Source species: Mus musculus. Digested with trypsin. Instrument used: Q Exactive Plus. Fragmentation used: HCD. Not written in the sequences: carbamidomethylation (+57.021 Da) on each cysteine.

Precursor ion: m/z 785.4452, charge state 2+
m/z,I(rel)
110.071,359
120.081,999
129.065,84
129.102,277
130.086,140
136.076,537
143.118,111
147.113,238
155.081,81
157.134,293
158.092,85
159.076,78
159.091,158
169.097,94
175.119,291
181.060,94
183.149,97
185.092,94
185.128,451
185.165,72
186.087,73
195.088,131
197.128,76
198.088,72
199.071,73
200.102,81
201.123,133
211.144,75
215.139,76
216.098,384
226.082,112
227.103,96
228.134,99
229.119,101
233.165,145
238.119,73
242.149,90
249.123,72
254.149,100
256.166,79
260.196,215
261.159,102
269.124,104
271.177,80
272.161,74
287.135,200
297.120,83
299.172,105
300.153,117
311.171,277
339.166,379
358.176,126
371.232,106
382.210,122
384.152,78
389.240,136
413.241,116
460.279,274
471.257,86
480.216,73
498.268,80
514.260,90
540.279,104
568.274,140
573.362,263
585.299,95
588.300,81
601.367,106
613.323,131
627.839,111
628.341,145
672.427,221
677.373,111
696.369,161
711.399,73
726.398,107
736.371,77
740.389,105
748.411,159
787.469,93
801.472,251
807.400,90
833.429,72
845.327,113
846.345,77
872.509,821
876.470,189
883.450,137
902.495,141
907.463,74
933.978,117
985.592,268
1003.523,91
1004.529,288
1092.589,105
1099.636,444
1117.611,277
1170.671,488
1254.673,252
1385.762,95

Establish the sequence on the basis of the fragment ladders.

The precursor at m/z 785.4452, charge 2+, has a neutral mass of 1568.876 Da.

y series, C-terminal end first, starting from the mass of water plus a proton (19.018):
y1 147.113: +128.095 = K
y2 260.196: +113.083 = L/I
y3 389.240: +129.044 = E
y4 460.279: +71.039 = A
y5 573.362: +113.083 = L/I
y6 672.427: +99.065 = V
y7 801.472: +129.045 = a mass that would fit E
y8 872.509: +71.037 = A
y9 985.592: +113.083 = L/I
y10 1099.636: +114.044 = N
y11 1170.671: +71.035 = A
y13 1385.762: +215.091 = a gap (could be N + T, or Q + S, in either order)
From the final y ion to the whole peptide (MH+): 184.12 = a gap (could be A + L/I, in either order)

b ladder (N-terminus first), start = proton (1.007):
b2 185.128: +184.121 = a gap (could be A + L/I, in either order)
b3 272.161: +87.033 = S
b5 471.257: +199.096 = a gap (could be A + Q, in either order)
b6 585.299: +114.042 = N

Across the two ladders, b 272.161 to the complement of y 1170.671: 128.06 = Q

The steps fix [184.121 Da]SQANLA[129.045 Da]VLAELK, where a mass stands for residues that they leave open. Any L could be I.

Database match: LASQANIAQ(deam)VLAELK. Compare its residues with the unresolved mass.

LA weighs 184.121, for the gap of 184.121.
Q(deam) weighs 129.043, for the gap of 129.045.
Total: 1568.877 Da calculated, 1568.876 Da from the precursor.

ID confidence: high
Peak assignments: y1-H2O = 129.102 | y1-NH3 = 130.086 | y1 = 147.113 | a2 = 157.134 | b2 = 185.128 | b3-H2O = 254.149 | y2 = 260.196 | internal ASQ-H2O = 269.124 | b3 = 272.161 | internal ASQ = 287.135 | internal ANI = 299.172 | internal AQ(deam)V = 300.153 | y3-H2O = 371.232 | b4-H2O = 382.210 | y3 = 389.240 | internal IAQ(deam)V = 413.241 | y4 = 460.279 | b5 = 471.257 | b6-NH3 = 568.274 | y5 = 573.362 | b6 = 585.299 | y6 = 672.427 | y7 = 801.472 | y8 = 872.509 | y9 = 985.592 | y10 = 1099.636 | y11 = 1170.671 | y13 = 1385.762